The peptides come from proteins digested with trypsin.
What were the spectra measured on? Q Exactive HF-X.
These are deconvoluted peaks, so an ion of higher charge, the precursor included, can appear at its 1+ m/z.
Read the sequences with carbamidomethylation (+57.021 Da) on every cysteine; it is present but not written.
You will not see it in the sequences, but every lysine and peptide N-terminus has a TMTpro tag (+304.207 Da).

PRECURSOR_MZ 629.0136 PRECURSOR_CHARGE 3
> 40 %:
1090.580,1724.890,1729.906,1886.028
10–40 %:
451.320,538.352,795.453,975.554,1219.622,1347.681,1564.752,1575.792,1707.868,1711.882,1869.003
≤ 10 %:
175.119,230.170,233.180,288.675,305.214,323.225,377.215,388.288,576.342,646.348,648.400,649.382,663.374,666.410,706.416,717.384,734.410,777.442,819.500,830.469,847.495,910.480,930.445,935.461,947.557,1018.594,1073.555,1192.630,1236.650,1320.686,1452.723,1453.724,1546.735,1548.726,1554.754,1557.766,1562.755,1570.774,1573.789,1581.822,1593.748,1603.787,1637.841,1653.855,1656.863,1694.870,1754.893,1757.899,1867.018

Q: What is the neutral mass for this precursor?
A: Using (m/z − 1.00728) × 3, the mass is 1884.019 Da.

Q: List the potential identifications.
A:
- RDSALQDEQSK (confidence 99%)

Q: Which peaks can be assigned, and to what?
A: 451.32 is y1, 538.35 is y2, 666.41 is y3, 795.45 is y4, 910.48 is y5, 576.34 is b2, 288.68 is b2++, 663.37 is b3, 734.41 is b4, 847.50 is b5, 975.55 is b6, 1090.58 is b7, 1219.62 is b8, 1347.68 is b9, 648.40 is y3-H2O, 649.38 is y3-NH3, 777.44 is y4-H2O, 646.35 is b3-NH3, 717.38 is b4-NH3, 830.47 is b5-NH3, 1073.56 is b7-NH3, 706.42 is a4, 819.50 is a5, 947.56 is a6, 305.21 is whole tag

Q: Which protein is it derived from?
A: Alpha-actinin-4 (ACTN4, A0A9F5IVS1), residues 502 to 512.